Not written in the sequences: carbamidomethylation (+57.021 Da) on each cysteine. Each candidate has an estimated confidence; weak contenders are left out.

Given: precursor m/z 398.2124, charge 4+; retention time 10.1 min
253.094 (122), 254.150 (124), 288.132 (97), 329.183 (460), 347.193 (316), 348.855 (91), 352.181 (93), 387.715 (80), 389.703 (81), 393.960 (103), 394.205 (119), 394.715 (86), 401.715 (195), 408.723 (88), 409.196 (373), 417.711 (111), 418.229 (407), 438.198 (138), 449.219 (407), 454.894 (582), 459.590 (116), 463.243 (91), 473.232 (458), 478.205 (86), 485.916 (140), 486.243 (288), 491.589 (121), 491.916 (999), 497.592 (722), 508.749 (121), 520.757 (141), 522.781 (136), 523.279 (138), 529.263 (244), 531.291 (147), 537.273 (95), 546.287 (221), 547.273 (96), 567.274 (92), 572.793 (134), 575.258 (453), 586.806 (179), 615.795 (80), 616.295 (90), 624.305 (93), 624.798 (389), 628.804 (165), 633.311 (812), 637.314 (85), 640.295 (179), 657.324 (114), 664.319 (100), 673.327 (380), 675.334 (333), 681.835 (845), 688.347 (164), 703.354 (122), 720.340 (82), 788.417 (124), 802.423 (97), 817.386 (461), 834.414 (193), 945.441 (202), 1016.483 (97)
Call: VKPPQDHIEQAEAK (prob. 0.99)
PTMs: none | Formula: C69H112N20O23 | Monoisotopic mass: 1588.8209 Da | Explained intensity: 57% | Species: Myxococcus xanthus | Measured neutral mass: 1588.820 Da | Residues the ladder does not order: P4-Q5, E12-K14
Peak annotations:
253.09  int(DH)
329.18  y3-H2O
347.19  y3
348.86  b9+++
393.96  p-NH3++++
394.72  y7++
401.72  b7++
418.23  y4
438.20  int(PPQD)
454.89  y12+++
463.24  y8++
478.21  int(PQDH)
497.59  y13+++
520.76  y9++
522.78  b9++
523.28  b9++ isotope
529.26  y5-NH3
546.29  y5
575.26  int(PPQDH)
586.81  b10++
624.31  y11-H2O++
624.80  y11-NH3++
633.31  y11++
657.32  y6-H2O
673.33  y12-NH3++
675.33  y6
681.84  y12++
688.35  int(PPQDHI)
788.42  y7
802.42  b7

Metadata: Sample source (organism): Myxococcus xanthus DK 1622. Sample conditions: strain: DK1622 background; material: cells. The proteins were cleaved with trypsin. Fragmentation by HCD; spectra measured on Orbitrap Exploris 480.